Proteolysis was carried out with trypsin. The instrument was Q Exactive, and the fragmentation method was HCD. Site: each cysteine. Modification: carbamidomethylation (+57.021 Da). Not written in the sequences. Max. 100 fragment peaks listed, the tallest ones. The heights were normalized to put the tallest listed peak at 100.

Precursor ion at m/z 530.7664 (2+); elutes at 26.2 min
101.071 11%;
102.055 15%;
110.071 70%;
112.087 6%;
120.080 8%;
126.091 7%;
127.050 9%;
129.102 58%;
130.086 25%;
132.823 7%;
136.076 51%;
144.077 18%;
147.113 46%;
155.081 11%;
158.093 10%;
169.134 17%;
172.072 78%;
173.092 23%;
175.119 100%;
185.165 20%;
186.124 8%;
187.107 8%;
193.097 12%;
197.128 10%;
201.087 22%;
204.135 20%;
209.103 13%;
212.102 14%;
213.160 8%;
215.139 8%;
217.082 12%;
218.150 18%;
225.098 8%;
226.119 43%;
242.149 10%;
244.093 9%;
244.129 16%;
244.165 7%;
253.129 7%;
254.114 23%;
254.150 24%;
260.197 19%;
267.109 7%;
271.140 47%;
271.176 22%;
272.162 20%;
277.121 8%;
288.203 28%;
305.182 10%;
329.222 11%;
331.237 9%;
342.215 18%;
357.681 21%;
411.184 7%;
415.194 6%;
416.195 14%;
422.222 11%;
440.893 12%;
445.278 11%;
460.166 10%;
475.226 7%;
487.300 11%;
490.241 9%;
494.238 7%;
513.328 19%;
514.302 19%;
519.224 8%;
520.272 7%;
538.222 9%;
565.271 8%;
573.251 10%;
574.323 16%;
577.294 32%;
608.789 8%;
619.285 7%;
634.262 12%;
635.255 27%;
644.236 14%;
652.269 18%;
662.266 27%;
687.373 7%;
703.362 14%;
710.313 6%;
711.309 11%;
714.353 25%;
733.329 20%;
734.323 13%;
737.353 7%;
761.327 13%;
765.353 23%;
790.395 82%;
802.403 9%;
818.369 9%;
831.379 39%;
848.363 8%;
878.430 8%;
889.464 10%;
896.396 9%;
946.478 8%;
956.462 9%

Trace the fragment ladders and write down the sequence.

The precursor ion (m/z 530.7664, charge 2+) has a neutral mass of 1059.518 Da.

y series (read from the C-terminus; start 19.018, water plus a proton):
y1 147.113: +128.095 = K
y2 218.150: +71.037 = A
y3 331.237: +113.087 = L/I
y4 445.278: +114.041 = N
y5 574.323: +129.045 = E
y6 703.362: +129.039 = E
y7 790.395: +87.033 = S
y8 889.464: +99.069 = V
y9 946.478: +57.014 = G
Spacing between the final y ion and MH+: 114.05 = N

Start at 1.007 (a proton) and follow the b series from the N-terminus:
b2 172.072: +171.065 = maybe G + N; order not shown
b3 271.140: +99.068 = V

It matches NGVSEENLAK, which is 1059.520 Da by calculation. Telling L from I takes more than these masses.

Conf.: very strong, 99%
Ion assignments:
102.055: E immonium
129.102: y1-H2O
130.086: y1-NH3
144.077: a2
147.113: y1
172.072: b2
218.150: y2
226.119: internal GVS-H2O
244.129: internal GVS
253.129: b3-H2O
254.114: b3-NH3
271.140: b3
331.237: y3
445.278: y4
460.166: internal SEEN
574.323: y5
703.362: y6
790.395: y7
889.464: y8
946.478: y9